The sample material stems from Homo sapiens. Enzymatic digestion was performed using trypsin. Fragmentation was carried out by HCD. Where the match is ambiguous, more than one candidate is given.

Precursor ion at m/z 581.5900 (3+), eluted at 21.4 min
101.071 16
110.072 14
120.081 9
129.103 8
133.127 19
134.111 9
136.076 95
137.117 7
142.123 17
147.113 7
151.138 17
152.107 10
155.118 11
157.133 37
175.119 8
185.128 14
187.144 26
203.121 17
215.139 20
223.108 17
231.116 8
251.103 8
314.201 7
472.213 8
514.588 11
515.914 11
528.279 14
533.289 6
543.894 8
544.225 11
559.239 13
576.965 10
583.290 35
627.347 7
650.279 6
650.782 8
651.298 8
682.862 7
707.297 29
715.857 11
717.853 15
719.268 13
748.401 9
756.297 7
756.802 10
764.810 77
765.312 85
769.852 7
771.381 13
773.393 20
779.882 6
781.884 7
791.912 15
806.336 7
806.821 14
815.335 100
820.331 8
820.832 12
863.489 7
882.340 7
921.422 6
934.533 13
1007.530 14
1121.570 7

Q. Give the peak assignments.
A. 110.07 [imm H] | 120.08 [imm F] | 136.08 [imm Y] | 175.12 [y1] | 187.14 [a2] | 215.14 [b2] | 472.21 [y3] | 543.89 [y12^3] | 544.23 [y12^3 iso1] | 559.24 [y4] | 650.28 [y9^2] | 650.78 [y9^2 iso1] | 707.30 [y10^2] | 719.27 [y5] | 756.30 [y11-17^2] | 756.80 [y11-17^2 iso1] | 764.81 [y11^2] | 765.31 [y11^2 iso1] | 806.34 [y12-18^2] | 806.82 [y12-17^2] | 815.34 [y12^2] | 882.34 [y6]

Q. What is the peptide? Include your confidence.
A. LTDNNRFYC[+57.0215]SHC[+57.0215]R 0.99